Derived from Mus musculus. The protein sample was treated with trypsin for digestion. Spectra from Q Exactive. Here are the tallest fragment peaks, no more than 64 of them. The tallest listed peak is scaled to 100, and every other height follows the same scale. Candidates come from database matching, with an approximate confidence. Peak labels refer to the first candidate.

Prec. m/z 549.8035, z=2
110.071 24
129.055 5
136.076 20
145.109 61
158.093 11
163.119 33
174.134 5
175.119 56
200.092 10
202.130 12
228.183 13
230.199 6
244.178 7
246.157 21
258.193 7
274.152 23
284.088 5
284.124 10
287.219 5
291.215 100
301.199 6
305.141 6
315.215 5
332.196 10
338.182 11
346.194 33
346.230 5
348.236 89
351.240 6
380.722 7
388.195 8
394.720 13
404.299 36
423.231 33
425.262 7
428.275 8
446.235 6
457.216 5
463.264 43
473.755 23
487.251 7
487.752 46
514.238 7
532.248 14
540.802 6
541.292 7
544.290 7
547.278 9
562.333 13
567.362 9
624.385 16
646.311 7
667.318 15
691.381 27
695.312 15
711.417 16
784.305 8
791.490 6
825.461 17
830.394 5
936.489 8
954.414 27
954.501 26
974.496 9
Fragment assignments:
  136.08 Imm-Y
  145.11 tag ion
  246.16 a1
  274.15 b1
  291.22 y1
  388.20 b2
  404.30 y2
  457.22 b3-H2O
  514.24 b4-H2O
  532.25 b4
  540.80 precursor-H2O^2
  541.29 precursor-NH3^2
  567.36 y3
  624.39 y4
  667.32 a5
  695.31 b5
  711.42 y5
  825.46 y6
Top candidate: (+144.10)-ENSGYLK(+144.10) - near certain
Mods: an iTRAQ 4-plex tag on the N-terminus and an iTRAQ 4-plex tag on K7
Formula: C43[13C]6H79N11[15N]2O15
Theoretical neutral mass: 1097.5961 Da
Measured neutral mass: 1097.592 Da
Stretches of unproven order: none